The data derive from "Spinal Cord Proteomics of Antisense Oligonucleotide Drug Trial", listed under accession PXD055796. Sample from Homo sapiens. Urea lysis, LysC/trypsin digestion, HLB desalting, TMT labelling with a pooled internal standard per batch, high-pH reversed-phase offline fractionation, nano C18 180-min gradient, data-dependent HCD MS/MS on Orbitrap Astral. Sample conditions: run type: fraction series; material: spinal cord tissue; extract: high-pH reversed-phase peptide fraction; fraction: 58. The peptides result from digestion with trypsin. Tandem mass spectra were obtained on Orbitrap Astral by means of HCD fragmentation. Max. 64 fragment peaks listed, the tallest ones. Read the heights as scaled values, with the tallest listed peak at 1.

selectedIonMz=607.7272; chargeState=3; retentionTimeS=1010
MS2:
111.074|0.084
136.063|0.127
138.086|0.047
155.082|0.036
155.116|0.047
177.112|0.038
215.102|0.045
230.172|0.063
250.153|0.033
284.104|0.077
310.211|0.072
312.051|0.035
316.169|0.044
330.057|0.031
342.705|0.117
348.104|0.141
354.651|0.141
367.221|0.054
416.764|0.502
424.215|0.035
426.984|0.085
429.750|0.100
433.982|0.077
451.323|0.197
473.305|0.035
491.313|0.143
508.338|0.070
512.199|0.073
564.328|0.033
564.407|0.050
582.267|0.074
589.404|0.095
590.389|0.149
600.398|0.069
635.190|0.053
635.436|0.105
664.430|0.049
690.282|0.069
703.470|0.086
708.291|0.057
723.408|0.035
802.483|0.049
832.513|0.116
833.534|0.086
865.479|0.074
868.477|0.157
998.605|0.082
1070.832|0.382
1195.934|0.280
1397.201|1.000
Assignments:
| m/z | ion |
|---|---|
| 451.323 | y1 |
| 473.305 | b2-H2O |
| 491.313 | b2 |
| 564.407 | y2 |
| 590.389 | b3 |
| 635.436 | y3 |
| 703.470 | b4 |
| 832.513 | b5 |
Best hit: [TMTpro]-SVVLELLQALK[TMTpro] (99%)
Modifications: a TMTpro tag on the N-terminus and a TMTpro tag on K11; Theoretical neutral mass: 1820.1632 Da; Share of listed intensity explained: 15%; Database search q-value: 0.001; Protein match: Protein unc-79 homolog (UNC79, Q9P2D8); Protein positions: 2261-2271; Residues whose order the peaks leave open: S1-V2, L6-Q8